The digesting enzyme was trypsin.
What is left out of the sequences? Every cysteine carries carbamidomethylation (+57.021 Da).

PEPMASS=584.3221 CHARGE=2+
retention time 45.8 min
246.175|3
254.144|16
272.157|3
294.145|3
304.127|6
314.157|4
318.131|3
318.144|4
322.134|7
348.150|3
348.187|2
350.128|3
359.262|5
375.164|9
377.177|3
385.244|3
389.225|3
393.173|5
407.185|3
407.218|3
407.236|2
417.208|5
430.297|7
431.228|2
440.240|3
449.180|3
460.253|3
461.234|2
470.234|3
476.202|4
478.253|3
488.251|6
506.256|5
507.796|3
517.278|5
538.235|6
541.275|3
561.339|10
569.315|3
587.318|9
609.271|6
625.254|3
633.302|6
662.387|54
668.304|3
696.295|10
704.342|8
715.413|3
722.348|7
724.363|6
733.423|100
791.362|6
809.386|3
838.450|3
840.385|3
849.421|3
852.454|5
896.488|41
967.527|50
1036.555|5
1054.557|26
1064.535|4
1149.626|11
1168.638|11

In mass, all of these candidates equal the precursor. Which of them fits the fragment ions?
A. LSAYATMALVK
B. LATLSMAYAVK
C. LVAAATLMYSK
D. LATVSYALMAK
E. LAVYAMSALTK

It is A, LSAYATMALVK.

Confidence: 99%
Peak assignments:
733.42  y7
662.39  y6
967.53  y9
896.49  y8
1054.56  y10
254.14  b3-H2O
561.34  y5
430.30  y4
488.25  b5-H2O
791.36  b8-H2O
393.17  SAYA internal
1036.56  y10-H2O
417.21  b4-H2O
506.26  b5
359.26  y3
809.39  b8
440.24  y8-NH3^2
715.41  y7-H2O
272.16  b3